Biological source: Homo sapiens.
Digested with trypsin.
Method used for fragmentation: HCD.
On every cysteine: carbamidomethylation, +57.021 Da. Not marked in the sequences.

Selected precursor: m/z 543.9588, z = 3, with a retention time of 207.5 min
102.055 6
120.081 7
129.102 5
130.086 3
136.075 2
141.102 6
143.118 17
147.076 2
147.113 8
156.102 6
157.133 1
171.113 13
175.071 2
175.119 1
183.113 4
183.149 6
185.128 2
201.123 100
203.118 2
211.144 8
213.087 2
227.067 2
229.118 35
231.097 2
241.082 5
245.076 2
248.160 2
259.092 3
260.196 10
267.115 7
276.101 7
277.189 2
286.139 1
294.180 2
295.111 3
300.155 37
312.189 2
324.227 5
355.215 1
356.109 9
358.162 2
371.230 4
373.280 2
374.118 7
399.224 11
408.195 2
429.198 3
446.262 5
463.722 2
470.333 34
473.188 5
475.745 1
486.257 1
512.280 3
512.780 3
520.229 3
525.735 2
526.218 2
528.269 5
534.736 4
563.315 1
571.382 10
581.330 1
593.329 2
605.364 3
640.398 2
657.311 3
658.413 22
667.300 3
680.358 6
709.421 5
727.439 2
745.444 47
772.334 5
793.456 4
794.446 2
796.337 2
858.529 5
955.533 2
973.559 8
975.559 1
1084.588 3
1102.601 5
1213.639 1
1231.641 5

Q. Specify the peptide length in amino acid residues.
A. 15 residues.

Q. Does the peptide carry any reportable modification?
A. No, none to report.

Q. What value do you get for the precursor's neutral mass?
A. The m/z less the proton mass (1.00728), all multiplied by 3, is 1628.855 Da.

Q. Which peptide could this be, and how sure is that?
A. DIAVEEDLSSTPLLK
Confidence in the match: firm, 99%

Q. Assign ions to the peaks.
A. 201.123 -> a2; 745.444 -> y7; 300.155 -> b3; 229.118 -> b2; 470.333 -> y4; 658.413 -> y6; 143.118 -> internal AV-CO; 171.113 -> internal AV; 399.224 -> b4; 260.196 -> y2; 571.382 -> y5; 356.109 -> internal EED-H2O; 211.144 -> internal PL; 147.113 -> y1; 973.559 -> y9; 374.118 -> internal EED; 183.149 -> internal PL-CO; 102.055 -> immonium E; 528.269 -> b5; 473.188 -> internal VEED; 1102.601 -> y10; 241.082 -> internal EE-H2O; 858.529 -> y8; 772.334 -> b7; 324.227 -> internal PLL; 1231.641 -> y11; 129.102 -> y1-H2O; 371.230 -> a4; 429.198 -> internal AVEE; 130.086 -> y1-NH3; 657.311 -> b6; 259.092 -> internal EE; 1084.588 -> y10-H2O; 727.439 -> y7-H2O; 231.097 -> internal EE-CO; 245.076 -> internal ED; 640.398 -> y6-H2O; 312.189 -> internal TPL; 277.189 -> y5-H2O^2; 358.162 -> internal VEE; 373.280 -> y3; 185.128 -> internal IA; 147.076 -> internal SS-CO; 175.071 -> internal SS; 294.180 -> internal TPL-H2O; 227.067 -> internal ED-H2O; 286.139 -> internal STP; 1213.639 -> y11-H2O; 157.133 -> internal IA-CO